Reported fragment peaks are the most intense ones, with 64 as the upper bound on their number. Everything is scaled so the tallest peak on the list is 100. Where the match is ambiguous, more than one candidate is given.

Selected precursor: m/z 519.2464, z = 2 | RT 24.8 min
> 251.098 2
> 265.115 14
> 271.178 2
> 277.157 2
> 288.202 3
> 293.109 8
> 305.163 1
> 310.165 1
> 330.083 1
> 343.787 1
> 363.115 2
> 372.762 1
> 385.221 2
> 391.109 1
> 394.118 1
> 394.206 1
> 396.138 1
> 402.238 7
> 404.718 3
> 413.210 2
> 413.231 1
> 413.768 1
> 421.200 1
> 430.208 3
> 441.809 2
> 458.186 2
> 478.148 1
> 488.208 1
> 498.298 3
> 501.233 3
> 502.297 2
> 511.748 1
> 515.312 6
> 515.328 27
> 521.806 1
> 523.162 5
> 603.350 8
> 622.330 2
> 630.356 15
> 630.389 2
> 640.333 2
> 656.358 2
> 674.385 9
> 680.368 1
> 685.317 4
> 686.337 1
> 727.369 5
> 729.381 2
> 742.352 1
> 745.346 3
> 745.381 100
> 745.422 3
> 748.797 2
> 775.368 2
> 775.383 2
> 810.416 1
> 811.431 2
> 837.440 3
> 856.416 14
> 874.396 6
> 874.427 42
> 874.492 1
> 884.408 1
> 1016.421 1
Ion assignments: 265.115 = a2, 271.178 = y2-NH3, 288.202 = y2, 293.109 = b2, 385.221 = y3-NH3, 402.238 = y3, 458.186 = int. DDLN, 498.298 = y4-NH3, 515.328 = y4, 523.162 = b4, 630.356 = y5, 727.369 = y6-H2O, 745.381 = y6, 856.416 = y7-H2O, 874.427 = y7
Matches:
  YEDDLNLR (99%)
PTMs: none
Formula: C44H68N12O17
Precursor mass error: -4.1 ppm
Explained intensity: 69%
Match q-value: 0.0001
Protein match: Iron-regulated outer membrane virulence protein (CCNA_01196, A0A0H3C8V7)
Location: 592-599
Precursor neutral mass: 1036.478 Da

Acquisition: The origin of the sample is Caulobacter vibrioides NA1000. Sample conditions: strain: NA1000; medium: PYE. Protease: trypsin. The mass spectrometer was timsTOF Pro.